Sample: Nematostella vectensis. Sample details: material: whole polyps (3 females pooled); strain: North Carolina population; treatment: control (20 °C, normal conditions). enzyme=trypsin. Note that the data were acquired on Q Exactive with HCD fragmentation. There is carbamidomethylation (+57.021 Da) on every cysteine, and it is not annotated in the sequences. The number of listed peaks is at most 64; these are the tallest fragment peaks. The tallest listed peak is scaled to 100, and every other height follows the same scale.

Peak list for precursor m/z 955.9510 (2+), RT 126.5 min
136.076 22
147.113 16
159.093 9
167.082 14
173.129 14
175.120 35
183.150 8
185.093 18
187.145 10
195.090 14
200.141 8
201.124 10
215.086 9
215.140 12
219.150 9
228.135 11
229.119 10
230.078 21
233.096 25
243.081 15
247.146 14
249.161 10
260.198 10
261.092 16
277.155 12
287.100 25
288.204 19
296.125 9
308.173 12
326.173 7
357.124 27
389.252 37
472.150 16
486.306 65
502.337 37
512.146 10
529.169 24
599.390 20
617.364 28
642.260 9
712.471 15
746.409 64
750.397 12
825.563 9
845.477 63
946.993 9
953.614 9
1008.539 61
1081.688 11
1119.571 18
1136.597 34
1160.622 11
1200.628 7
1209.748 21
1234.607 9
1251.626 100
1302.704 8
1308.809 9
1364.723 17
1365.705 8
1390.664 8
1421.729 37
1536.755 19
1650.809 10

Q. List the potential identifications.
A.
  EMNDGLDQYVEDLTIR - almost certain

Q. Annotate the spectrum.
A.
* 175.120 = y1
* 288.204 = y2
* 389.252 = y3
* 502.337 = y4
* 617.364 = y5
* 746.409 = y6
* 845.477 = y7
* 1008.539 = y8
* 1136.597 = y9
* 1251.626 = y10
* 1364.723 = y11
* 1421.729 = y12
* 1536.755 = y13
* 1650.809 = y14
* 261.092 = b2
* 1119.571 = y9-NH3
* 1234.607 = y10-NH3
* 243.081 = b2-H2O
* 357.124 = b3-H2O
* 472.150 = b4-H2O
* 529.169 = b5-H2O
* 642.260 = b6-H2O
* 233.096 = a2
* 187.145 = LT-CO internal
* 201.124 = LD-CO internal
* 215.140 = LT internal
* 229.119 = LD internal
* 230.078 = ND internal
* 287.100 = NDG internal
* 136.076 = immonium Y